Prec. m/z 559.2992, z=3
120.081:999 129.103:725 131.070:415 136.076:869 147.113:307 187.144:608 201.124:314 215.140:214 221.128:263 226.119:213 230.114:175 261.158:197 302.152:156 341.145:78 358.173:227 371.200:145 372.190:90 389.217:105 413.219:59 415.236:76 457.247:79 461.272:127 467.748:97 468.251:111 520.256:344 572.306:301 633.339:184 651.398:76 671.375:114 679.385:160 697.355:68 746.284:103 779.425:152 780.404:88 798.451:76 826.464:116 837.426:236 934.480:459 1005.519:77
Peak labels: y1 +K 147.113, y2 +N 261.158, y3 +Q 389.217, y4 +M 520.256, y5 +I 633.339, y6 +F 780.404, y7 +G 837.426, y8 +P 934.480, y8 2+ 467.748, y9 +A 1005.519, b2 +TI 215.140, b5 +TQQ 572.306, b6 +V 671.375, y1-H2O 129.103, y3-NH3 372.190, a2 187.144, APG internal 226.119, TQ internal 230.114, PGF internal 302.152, TQQ internal 358.173, PGFI internal 415.236, immonium F 120.081, y8 2+ M+1 468.251
Suggested sequence: TITQQVAPGFIMQNK (0.99)
Mods: none
Formula: C74H122N20O22S
Calculated mass: 1674.8763 Da
Precursor mass error: -0.3 ppm
Matched intensity: 66%
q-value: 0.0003
Protein: DnaJ protein, putative (PF3D7_0629200, C6KTC7)
Measured neutral mass: 1674.876 Da

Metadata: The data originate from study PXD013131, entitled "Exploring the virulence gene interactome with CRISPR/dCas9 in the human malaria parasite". The sample under study is from Plasmodium falciparum 3D7. Formaldehyde cross-linked ring-stage parasites, nuclear chromatin sonicated, anti-HA immunoprecipitation of dCas9-3HA, on-bead trypsin/LysC digestion, C18 StageTip desalting; nanoLC-MS/MS data-dependent label-free on Q Exactive HF-X. Recorded for this sample: strain: 3D7. The protein sample was treated with trypsin for digestion. Spectra were acquired by HCD fragmentation; the instrument was Q Exactive HF-X.